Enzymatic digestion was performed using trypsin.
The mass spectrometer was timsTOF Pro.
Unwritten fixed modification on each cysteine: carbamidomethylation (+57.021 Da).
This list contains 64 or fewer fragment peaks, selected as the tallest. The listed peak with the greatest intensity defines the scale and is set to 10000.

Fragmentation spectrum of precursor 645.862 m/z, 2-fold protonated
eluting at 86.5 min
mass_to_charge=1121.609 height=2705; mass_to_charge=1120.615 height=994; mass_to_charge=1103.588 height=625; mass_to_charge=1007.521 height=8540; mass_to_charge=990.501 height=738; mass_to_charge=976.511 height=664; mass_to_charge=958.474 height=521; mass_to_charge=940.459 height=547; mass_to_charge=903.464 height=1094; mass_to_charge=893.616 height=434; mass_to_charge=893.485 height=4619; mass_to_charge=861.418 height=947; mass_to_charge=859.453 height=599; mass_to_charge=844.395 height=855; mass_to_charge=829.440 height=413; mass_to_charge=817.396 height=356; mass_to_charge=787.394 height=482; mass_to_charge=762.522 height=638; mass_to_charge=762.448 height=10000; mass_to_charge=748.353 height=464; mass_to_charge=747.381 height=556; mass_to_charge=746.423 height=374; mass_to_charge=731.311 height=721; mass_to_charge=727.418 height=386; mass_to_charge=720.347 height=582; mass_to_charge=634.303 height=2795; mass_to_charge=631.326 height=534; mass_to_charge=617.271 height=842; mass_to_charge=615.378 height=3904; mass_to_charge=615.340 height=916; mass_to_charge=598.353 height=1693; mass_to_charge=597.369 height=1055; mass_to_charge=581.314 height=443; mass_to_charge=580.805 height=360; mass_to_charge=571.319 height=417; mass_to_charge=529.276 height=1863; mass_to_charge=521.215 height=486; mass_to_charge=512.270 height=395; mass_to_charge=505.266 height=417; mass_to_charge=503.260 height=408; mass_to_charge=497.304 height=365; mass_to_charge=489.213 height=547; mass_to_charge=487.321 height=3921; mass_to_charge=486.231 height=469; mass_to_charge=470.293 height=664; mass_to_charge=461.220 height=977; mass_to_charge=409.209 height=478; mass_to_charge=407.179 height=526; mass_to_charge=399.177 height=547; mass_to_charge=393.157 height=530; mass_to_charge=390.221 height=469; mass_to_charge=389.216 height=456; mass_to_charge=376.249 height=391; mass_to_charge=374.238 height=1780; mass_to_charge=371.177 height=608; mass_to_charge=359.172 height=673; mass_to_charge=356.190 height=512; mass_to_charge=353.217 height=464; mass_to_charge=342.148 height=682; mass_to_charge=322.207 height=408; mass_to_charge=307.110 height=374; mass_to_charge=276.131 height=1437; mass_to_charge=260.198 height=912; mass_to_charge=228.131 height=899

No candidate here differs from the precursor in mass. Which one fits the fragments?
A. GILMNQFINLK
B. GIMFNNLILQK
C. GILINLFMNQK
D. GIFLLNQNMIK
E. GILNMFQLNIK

GILNMFQLNIK, option E.

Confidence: 0.99
Fragment annotation:
* 228.131 = int. LN
* 260.198 = y2
* 276.131 = int. FQ
* 356.190 = int. QLN
* 359.172 = int. LNM
* 374.238 = y3
* 389.216 = int. FQL
* 393.157 = int. NMF
* 470.293 = y4-NH3
* 487.321 = y4
* 503.260 = int. FQLN
* 521.215 = int. NMFQ
* 529.276 = b5
* 598.353 = y5-NH3
* 615.378 = y5
* 762.448 = y6
* 893.485 = y7
* 990.501 = y8-NH3
* 1007.521 = y8
* 1103.588 = y9-NH3
* 1120.615 = y9